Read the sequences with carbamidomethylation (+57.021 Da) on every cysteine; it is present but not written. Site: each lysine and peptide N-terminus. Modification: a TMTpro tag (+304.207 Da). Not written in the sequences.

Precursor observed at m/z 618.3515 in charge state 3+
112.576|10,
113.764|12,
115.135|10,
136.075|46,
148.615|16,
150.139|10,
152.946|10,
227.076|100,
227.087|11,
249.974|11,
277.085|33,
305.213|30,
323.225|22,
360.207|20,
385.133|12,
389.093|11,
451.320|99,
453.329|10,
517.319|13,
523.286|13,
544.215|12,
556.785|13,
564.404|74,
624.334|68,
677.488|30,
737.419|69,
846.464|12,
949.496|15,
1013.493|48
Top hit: AM[+15.9949]TLM[+15.9949]EYLIK (confidence 0.99)
Chemical formula: C71[13C]14H143N13[15N]4O23S2; Mass error: -0.5 ppm; Intensity explained: 63%; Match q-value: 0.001
Annotated peaks: 136.075 imm Y | 277.085 M[+15.9949]E internal | 305.213 tag ion | 451.320 y1 | 523.286 b2 | 564.404 y2 | 624.334 b3 | 677.488 y3 | 737.419 b4 | 949.496 b6-CH4SO | 1013.493 b6

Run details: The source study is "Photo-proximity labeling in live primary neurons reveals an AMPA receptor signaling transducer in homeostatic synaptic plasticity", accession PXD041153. The sample originates from Rattus norvegicus. The proteins had been digested by trypsin. Mass spectrometer used: Orbitrap Exploris 480. Charge deconvolution was applied to those fragments whose charge was readable.